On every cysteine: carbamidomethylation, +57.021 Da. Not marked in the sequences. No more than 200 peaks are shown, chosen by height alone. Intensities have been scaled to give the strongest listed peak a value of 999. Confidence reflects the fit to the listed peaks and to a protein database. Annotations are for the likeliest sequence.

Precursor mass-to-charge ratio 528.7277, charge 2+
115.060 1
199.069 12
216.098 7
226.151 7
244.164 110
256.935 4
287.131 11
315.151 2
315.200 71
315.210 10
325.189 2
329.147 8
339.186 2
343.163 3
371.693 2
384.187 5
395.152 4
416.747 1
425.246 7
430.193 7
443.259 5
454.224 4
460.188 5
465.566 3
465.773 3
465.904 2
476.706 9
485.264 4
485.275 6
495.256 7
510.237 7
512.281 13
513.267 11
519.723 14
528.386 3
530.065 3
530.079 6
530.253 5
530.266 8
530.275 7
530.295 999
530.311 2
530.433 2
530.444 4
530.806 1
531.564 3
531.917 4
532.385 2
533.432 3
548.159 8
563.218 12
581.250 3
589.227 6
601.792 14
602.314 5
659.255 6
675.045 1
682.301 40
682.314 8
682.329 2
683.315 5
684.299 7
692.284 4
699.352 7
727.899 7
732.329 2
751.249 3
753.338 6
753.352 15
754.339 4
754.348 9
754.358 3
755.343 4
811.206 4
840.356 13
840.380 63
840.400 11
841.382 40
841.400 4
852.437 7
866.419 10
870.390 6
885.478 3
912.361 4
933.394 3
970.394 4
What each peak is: 199.069 = b2-H2O, 476.706 = y9-NH3++, 519.723 = precursor-H2O++, 581.250 = y5, 682.314 = y6, 683.315 = y6 isotope, 692.284 = b7, 753.338 = y7, 754.339 = y7 isotope, 840.380 = y8, 841.382 = y8 isotope
Best match: SESATSESMK, 0.95
Chemical formula: C40H69N11O20S
Calculated mass: 1055.4441 Da
Intensity explained: 9%
Bond coverage: 5 of 9
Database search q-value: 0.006
Taxon: Candidatus Lokiarchaeum
Residues the ladder does not order: S1-E2, S6-E7, S8-K10

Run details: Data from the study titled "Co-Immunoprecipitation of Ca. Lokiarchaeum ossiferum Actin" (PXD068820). Species sampled: Candidatus Lokiarchaeum ossiferum. Sample conditions: material: formaldehyde-crosslinked cell lysate; treatment: IgG beads (control); extract: immunoprecipitation, on-bead digest. Enzymatic digestion was performed using trypsin. Measurements were performed with timsTOF HT as the instrument.